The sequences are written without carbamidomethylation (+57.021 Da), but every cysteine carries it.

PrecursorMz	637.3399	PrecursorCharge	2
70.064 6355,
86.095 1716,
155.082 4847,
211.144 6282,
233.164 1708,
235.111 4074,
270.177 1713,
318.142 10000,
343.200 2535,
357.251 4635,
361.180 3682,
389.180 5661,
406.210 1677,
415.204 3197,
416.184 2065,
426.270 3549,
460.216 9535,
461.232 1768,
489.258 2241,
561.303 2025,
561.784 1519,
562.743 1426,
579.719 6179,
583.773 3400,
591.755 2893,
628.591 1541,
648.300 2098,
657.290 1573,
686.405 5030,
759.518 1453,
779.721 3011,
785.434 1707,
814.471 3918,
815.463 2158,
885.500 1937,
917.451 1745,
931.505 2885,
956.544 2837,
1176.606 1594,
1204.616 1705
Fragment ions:
357.251,y3 +PLK
686.405,y6 +SEL
814.471,y8 +GA
885.500,y9 +A
956.544,y10 +A
1176.606,y12 +GY
155.082,b2 +PG
318.142,b3 +Y
389.180,b4 +A
460.216,b5 +A
917.451,b10
657.290,b8-H2O
211.144,LP internal
70.064,immonium P
86.095,immonium L/I
Plausible peptides: {"PGYAAGASELPLK": "99%"}
Precursor mass error: -4.8 ppm; Backbone bonds with an ion: 7 of 12; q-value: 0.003; Precursor neutral mass: 1272.665 Da

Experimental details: The proteins had been digested by trypsin. Dissociation method: CID.